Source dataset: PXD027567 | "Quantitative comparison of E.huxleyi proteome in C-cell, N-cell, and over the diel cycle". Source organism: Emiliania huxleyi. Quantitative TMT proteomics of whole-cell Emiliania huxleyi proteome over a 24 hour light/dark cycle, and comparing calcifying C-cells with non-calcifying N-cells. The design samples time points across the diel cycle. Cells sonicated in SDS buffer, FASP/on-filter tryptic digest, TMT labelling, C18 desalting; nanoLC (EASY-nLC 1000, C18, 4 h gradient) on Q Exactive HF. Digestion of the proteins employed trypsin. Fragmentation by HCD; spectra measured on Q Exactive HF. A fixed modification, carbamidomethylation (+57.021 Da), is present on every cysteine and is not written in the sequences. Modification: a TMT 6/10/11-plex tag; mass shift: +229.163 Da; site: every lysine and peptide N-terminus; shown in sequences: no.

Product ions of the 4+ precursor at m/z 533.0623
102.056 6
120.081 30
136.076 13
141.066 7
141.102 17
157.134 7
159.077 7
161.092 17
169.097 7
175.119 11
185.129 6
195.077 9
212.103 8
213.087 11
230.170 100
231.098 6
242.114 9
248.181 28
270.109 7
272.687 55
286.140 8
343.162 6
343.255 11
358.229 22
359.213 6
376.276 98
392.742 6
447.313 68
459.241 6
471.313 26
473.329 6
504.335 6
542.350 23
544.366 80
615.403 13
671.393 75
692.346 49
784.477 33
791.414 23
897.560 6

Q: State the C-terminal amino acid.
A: Lysine, symbol K.

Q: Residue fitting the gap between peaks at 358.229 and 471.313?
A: Gap: 113.084 | Match: leucine or isoleucine (L/I) | Residue mass: 113.084

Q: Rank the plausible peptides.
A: QLAEILAGTETSAAPAK
ID confidence: near certain
Alternatives: nothing close

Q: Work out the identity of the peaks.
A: 376.276 (y1) | 447.313 (y2) | 544.366 (y3) | 272.687 (y3^2) | 615.403 (y4) | 358.229 (b1) | 471.313 (b2) | 542.350 (b3) | 671.393 (b4) | 784.477 (b5) | 897.560 (b6) | 141.066 (int. GT-H2O) | 141.102 (int. AP-CO) | 157.134 (int. LA-CO) | 159.077 (int. GT) | 169.097 (int. AP) | 185.129 (int. LA) | 213.087 (int. TE-H2O) | 231.098 (int. TE) | 102.056 (imm(E)) | 230.170 (intact tag)

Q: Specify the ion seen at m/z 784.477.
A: The signal at m/z 784.477 corresponds to b5, namely the first 5 residues (QLAEI), charge 1+.

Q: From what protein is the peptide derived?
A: Uncharacterized protein (EHUX00137_LOCUS34408, A0A7S3T913), residues 61 to 77; number of other genes with the same peptide: 2.

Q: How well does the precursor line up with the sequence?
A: Error in ppm: +2.6 (calculated m/z 533.0609).